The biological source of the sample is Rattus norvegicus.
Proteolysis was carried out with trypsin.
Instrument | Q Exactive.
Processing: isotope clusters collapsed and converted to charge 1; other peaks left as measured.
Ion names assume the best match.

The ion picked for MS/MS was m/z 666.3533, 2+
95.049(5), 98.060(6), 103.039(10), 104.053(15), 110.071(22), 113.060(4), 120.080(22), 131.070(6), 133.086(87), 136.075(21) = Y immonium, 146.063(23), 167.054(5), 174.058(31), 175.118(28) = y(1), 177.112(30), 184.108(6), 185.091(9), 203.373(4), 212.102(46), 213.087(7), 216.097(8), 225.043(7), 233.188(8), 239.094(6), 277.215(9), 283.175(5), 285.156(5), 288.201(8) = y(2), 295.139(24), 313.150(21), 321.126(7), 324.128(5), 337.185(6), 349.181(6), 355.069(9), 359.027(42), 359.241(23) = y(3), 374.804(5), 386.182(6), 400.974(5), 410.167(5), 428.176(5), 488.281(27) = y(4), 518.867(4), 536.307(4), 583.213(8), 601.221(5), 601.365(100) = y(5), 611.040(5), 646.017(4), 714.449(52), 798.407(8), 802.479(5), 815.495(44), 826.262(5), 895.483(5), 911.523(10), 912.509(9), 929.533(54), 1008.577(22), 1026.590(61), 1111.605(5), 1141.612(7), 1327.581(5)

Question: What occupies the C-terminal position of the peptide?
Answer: Arginine, written R.

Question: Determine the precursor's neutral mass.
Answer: Multiplying (m/z − 1.00728) by 2 gives a neutral mass of 1330.692 Da.

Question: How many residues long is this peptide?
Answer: It has 11 residues.

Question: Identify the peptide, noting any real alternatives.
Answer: PVYNQELEAIR, probability 0.99